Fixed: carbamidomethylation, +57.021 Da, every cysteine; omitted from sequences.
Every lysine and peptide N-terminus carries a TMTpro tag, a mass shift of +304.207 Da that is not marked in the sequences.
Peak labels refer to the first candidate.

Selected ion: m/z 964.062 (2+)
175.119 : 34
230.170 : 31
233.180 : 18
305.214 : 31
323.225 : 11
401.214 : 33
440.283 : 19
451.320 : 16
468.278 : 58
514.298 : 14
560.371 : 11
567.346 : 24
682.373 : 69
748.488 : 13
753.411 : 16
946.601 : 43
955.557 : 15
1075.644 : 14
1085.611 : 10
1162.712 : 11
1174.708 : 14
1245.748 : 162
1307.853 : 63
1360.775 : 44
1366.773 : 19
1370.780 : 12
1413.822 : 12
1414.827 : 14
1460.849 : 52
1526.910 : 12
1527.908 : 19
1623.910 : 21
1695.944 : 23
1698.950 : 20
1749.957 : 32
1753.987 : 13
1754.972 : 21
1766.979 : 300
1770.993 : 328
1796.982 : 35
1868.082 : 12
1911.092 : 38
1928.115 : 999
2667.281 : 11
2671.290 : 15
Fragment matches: y1 +R 175.119 | y3 +PE 401.214 | y4 +L 514.298 | y5 +K 946.601 | y6 +E 1075.644 | y7 +V 1174.708 | y8 +A 1245.748 | y9 +D 1360.775 | b1 +Y 468.278 | b2 +V 567.346 | b3 +D 682.373 | b4 +A 753.411 | b7 +VEK 1413.822 | b8 +L 1526.910 | a1 440.283 | tag ion 305.214 | b7 isotope 1414.827 | b8 isotope 1527.908
Candidate peptides:
#1 YVDAVEKLPER | very strong, 99%
Calculated mass: 1926.1072 Da
Explained intensity: 23%
Bonds covered: 9 of 10
Protein: Protein ADP-ribosylarginine hydrolase-like protein 1 isoform X1 (ADPRHL1, A0A9F5MPV3)
Position in protein: 87-97
Protein's organism: Python bivittatus
Neutral mass: 1926.109 Da
Order not fixed by the main ion series: P9-E10

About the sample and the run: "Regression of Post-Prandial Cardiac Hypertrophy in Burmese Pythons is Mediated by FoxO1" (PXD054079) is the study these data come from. Organism(s): Python bivittatus. The sample: material: heart ventricle tissue; mixed: pooled feeding timepoints (TMT multiplex). Proteins were proteolysed with trypsin. Recorded on Q Exactive HF-X. The peak lists were processed by MaxQuant, which moves fragments of known charge to their 1+ m/z.